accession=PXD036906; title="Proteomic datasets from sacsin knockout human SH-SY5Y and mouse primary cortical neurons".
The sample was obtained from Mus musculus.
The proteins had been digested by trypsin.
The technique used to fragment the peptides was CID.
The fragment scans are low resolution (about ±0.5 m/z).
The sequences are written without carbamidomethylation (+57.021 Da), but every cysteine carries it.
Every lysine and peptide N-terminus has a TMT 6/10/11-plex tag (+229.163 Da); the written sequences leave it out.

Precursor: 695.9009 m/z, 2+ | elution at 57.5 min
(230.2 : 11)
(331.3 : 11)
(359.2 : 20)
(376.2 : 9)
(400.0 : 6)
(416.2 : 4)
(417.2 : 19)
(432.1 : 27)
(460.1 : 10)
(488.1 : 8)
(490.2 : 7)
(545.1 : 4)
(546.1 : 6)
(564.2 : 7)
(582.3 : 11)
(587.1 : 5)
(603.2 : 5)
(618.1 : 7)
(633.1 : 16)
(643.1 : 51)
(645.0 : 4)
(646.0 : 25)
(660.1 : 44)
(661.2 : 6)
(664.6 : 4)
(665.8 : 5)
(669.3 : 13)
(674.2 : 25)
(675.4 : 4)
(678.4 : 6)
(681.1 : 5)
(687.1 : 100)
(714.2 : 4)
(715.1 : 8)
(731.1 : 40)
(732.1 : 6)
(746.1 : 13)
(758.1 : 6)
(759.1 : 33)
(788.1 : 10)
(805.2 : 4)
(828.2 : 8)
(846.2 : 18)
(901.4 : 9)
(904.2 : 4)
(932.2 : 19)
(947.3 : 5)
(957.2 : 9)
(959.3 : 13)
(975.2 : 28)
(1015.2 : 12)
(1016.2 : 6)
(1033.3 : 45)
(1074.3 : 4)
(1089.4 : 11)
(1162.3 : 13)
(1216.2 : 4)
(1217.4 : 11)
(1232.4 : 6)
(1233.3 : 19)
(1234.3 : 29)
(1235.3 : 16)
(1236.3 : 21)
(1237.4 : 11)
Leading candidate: SDIDQINK, probability 99%
Molecular formula: C54[13C]8H105N13[15N]2O20
Explained intensity: 25%
Cleavages seen: 7 of 7
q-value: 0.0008
Protein's organism: Mus musculus
Observed mass: 1389.787 Da
Residues the ladder does not order: none
What each peak is:
(230.2 : 11) "none"
(331.3 : 11) "none"
(359.2 : 20) "none"
(376.2 : 9) "y1"
(400.0 : 6) "none"
(416.2 : 4) "none"
(417.2 : 19) "none"
(432.1 : 27) "b2"
(460.1 : 10) "none"
(488.1 : 8) "none"
(490.2 : 7) "y2"
(545.1 : 4) "b3"
(546.1 : 6) "none"
(564.2 : 7) "none"
(582.3 : 11) "none"
(587.1 : 5) "none"
(603.2 : 5) "y3"
(618.1 : 7) "none"
(633.1 : 16) "none"
(643.1 : 51) "none"
(645.0 : 4) "none"
(646.0 : 25) "none"
(660.1 : 44) "b4"
(661.2 : 6) "b4 isotope"
(664.6 : 4) "none"
(665.8 : 5) "none"
(669.3 : 13) "none"
(674.2 : 25) "none"
(675.4 : 4) "none"
(678.4 : 6) "none"
(681.1 : 5) "none"
(687.1 : 100) "none"
(714.2 : 4) "y4-NH3"
(715.1 : 8) "none"
(731.1 : 40) "y4"
(732.1 : 6) "y4 isotope"
(746.1 : 13) "none"
(758.1 : 6) "none"
(759.1 : 33) "none"
(788.1 : 10) "b5"
(805.2 : 4) "none"
(828.2 : 8) "y5-H2O"
(846.2 : 18) "y5"
(901.4 : 9) "b6"
(904.2 : 4) "none"
(932.2 : 19) "none"
(947.3 : 5) "none"
(957.2 : 9) "none"
(959.3 : 13) "y6"
(975.2 : 28) "none"
(1015.2 : 12) "b7"
(1016.2 : 6) "b7 isotope"
(1033.3 : 45) "none"
(1074.3 : 4) "y7"
(1089.4 : 11) "none"
(1162.3 : 13) "none"
(1216.2 : 4) "none"
(1217.4 : 11) "none"
(1232.4 : 6) "none"
(1233.3 : 19) "none"
(1234.3 : 29) "none"
(1235.3 : 16) "none"
(1236.3 : 21) "none"
(1237.4 : 11) "none"